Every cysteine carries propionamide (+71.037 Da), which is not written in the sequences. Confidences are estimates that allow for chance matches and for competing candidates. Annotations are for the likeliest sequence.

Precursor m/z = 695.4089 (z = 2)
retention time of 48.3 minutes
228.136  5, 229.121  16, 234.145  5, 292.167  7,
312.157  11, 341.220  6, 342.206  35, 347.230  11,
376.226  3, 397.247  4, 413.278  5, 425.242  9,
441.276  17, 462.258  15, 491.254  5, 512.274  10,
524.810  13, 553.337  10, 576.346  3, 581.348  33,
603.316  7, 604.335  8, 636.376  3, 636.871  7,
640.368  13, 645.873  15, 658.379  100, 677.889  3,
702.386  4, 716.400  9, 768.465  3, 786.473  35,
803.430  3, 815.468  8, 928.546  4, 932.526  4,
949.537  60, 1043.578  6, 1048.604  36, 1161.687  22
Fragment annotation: y2+ 234.15; y3+ 347.23; y4+ 462.26; y6+ 658.38; y7+ 786.47; y8+ 949.54; y9+ 1048.60; y9++ 524.81; y10+ 1161.69; y10++ 581.35; y11++ 645.87; b2+ 229.12; b3+ 342.21; b4+ 441.28; b5+ 604.34; b8+ 928.55; b9+ 1043.58; y6-H2O+ 640.37; y7-H2O+ 768.47; y11-H2O++ 636.87; a4+ 413.28; int. YK 292.17; int. PVD 312.16; int. IVY 376.23; int. PVDL 425.24; int. PVDLS 512.27
Interpretation: VQ(deam)IVYKPVDLSK
Probability correct: 0.99
Chemical formula: C65H108N14O19
Calculated monoisotopic mass: 1388.7915 Da
Precursor mass error: +8.4 ppm
Intensity explained: 87%
Backbone bonds with an ion: 9 of 11
Protein: Microtubule-associated protein tau (MAPT, P10636)
Position in protein: 623-634
Taxon: Homo sapiens
Observed mass: 1388.803 Da

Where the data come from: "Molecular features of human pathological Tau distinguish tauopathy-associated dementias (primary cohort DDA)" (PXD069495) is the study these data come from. Organism: Homo sapiens. Sample conditions: material: cerebral cortex; clinical group: Alzheimer disease; extract: sarkosyl-insoluble fraction. The digest was prepared with trypsin. The peptides were measured on timsTOF Pro.